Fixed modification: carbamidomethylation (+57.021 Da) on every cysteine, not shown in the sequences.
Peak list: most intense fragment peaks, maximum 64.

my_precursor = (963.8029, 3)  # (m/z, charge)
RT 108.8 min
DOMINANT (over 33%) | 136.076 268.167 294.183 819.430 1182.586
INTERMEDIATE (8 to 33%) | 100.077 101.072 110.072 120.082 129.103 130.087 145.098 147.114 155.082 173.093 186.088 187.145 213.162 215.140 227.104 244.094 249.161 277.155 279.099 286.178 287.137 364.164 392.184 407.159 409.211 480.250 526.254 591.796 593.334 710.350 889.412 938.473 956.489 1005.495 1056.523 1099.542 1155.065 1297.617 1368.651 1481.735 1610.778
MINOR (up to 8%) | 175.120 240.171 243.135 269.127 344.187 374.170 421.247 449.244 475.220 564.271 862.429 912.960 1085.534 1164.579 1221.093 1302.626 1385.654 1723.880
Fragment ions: 101.07 -> imm. Q | 110.07 -> imm. H | 120.08 -> imm. F | 129.10 -> y1-H2O | 130.09 -> y1-NH3 | 136.08 -> imm. Y | 145.10 -> a2 | 147.11 -> y1 | 155.08 -> b2-H2O | 173.09 -> b2 | 186.09 -> int. GQ | 187.15 -> int. TI-CO | 215.14 -> int. TI | 227.10 -> int. PE | 243.14 -> int. IE | 244.09 -> int. DQ | 268.17 -> b3-H2O | 269.13 -> int. TGQ-H2O | 277.16 -> y2-NH3 | 279.10 -> int. YD | 286.18 -> b3 | 287.14 -> int. TGQ | 294.18 -> y2 | 344.19 -> int. TIE | 364.16 -> int. PEH | 374.17 -> int. QSTG | 392.18 -> y3-NH3 | 407.16 -> int. YDQ | 409.21 -> y3 | 421.25 -> a4 | 449.24 -> b4 | 480.25 -> y4 | 526.25 -> int. PELAD | 564.27 -> b5 | 591.80 -> y10 2+ | 593.33 -> y5 | 819.43 -> y7 | 862.43 -> y15 2+ | 912.96 -> y16 2+ | 938.47 -> y8-H2O | 956.49 -> y8 | 1005.50 -> y18 2+ | 1085.53 -> y9 | 1099.54 -> y20 2+ | 1155.07 -> y21-NH3 2+ | 1164.58 -> y10-H2O | 1182.59 -> y10 | 1221.09 -> y22 2+ | 1297.62 -> y11 | 1302.63 -> y23 2+ | 1368.65 -> y12 | 1481.74 -> y13 | 1610.78 -> y14
Assignment: ATIYDQSTGQTIELADPEHPELADFK (99%)
Modified residues: none
Formula: C127H193N31O46
Backbone bonds with an ion: 21 of 25
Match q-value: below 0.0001
Protein's organism: Candida albicans
Precursor neutral mass: 2888.387 Da

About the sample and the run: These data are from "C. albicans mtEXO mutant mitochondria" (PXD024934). The sample derives from Candida albicans. Proteins were subjected to digestion with trypsin. The measurements used LTQ Orbitrap Elite as the mass spectrometer and HCD for fragmentation.